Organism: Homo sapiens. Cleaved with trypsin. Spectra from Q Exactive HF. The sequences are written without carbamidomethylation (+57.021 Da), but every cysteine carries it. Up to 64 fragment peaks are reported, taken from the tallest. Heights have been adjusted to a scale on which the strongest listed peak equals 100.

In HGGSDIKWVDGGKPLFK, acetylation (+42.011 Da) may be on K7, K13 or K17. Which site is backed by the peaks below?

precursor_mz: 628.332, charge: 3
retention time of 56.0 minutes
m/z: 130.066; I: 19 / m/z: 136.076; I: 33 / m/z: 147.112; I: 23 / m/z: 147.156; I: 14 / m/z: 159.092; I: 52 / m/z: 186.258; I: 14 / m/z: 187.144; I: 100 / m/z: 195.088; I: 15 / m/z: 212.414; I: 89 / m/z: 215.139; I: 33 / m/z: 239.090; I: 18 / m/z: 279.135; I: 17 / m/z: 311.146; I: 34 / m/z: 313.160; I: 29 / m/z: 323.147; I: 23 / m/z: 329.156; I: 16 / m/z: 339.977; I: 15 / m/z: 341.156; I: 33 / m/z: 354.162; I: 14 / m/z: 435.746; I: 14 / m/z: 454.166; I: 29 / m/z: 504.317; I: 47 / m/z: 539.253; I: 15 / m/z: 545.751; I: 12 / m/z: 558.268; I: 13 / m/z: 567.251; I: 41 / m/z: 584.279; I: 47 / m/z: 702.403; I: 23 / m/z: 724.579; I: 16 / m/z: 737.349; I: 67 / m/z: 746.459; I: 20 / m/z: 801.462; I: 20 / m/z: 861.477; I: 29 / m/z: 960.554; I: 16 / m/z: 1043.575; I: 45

Checked against b7+ at 737.349, y7+ at 746.459 and y8+ at 861.477: K7 fits, no fit for K13. Ion evidence (y4+ at 504.317, b7+ at 737.349 and y8+ at 861.477) fits K7, not K17. HGGSDIK[Acetyl]WVDGGKPLFK, modified at K7.

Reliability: firm
Identified fragments:
y1+ 147.112
imm W 159.092
b2+ 195.088
b5+ 454.166
y4+ 504.317
a6+ 539.253
b6+ 567.251
b7+ 737.349
y7+ 746.459
y8+ 861.477
y9+ 960.554